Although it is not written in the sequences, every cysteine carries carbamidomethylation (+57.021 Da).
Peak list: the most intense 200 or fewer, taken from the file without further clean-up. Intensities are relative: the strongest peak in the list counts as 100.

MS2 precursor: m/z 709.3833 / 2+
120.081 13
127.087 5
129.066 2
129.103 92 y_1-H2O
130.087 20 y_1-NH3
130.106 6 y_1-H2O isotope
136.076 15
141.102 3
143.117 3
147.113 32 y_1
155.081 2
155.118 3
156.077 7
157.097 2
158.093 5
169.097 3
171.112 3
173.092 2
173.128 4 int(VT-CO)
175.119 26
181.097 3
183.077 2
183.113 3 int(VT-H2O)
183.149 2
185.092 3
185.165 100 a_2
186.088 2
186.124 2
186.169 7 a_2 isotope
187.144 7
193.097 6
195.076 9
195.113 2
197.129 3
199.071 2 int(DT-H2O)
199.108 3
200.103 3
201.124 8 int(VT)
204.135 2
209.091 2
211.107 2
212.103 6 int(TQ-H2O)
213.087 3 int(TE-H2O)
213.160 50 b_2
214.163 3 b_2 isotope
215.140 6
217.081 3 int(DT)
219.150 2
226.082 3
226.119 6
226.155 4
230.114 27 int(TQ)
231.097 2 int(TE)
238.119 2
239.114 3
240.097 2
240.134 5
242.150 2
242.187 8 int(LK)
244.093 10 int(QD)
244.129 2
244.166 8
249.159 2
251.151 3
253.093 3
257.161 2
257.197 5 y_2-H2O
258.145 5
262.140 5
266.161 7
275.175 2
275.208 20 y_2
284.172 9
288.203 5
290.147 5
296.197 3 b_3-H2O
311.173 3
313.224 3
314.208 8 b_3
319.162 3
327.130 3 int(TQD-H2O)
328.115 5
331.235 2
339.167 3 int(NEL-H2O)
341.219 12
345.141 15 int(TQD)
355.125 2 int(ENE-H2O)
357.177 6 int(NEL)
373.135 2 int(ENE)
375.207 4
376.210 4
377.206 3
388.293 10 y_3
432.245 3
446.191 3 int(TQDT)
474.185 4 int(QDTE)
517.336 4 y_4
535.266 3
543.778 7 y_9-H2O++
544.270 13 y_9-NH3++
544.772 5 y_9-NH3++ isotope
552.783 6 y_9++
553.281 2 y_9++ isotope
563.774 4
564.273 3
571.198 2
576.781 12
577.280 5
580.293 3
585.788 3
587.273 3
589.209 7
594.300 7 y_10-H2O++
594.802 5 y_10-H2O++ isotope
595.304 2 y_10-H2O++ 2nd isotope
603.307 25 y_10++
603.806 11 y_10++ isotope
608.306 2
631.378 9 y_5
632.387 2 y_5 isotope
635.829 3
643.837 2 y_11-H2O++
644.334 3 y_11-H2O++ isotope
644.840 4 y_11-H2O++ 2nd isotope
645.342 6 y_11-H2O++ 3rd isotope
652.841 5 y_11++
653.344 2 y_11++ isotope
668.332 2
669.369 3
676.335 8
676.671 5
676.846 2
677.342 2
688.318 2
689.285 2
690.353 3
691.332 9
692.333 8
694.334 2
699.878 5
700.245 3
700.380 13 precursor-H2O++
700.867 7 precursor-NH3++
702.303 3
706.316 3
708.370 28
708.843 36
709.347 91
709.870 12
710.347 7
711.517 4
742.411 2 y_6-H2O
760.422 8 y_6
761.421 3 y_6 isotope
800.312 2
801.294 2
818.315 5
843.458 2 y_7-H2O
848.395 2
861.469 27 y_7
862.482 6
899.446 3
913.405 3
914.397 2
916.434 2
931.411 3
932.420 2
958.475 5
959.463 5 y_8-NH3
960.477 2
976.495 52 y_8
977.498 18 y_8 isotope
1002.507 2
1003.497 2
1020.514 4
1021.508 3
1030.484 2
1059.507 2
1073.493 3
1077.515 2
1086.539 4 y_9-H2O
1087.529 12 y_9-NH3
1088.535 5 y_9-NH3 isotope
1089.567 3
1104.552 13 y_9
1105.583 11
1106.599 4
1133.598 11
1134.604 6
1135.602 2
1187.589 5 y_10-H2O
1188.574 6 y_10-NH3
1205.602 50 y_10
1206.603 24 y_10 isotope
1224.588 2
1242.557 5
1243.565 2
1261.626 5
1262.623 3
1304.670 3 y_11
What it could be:
#1 LVTQDTENELKK (very strong, 99%)
Mods: none; Monoisotopic mass: 1416.7460 Da; Precursor mass error: +4.2 ppm; Bonds covered: 11 of 11; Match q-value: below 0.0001; Measured neutral mass: 1416.752 Da

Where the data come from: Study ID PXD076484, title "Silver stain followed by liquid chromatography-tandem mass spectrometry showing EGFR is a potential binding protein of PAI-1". The material is from Homo sapiens. Recorded for this sample: strain: Panc-1; material: pancreatic ductal adenocarcinoma cells; treatment: pull-down with bait Flag-PAI-1; extract: anti-Flag immunoprecipitate. Enzyme: trypsin. Note that the data were acquired on Q Exactive Plus with HCD fragmentation.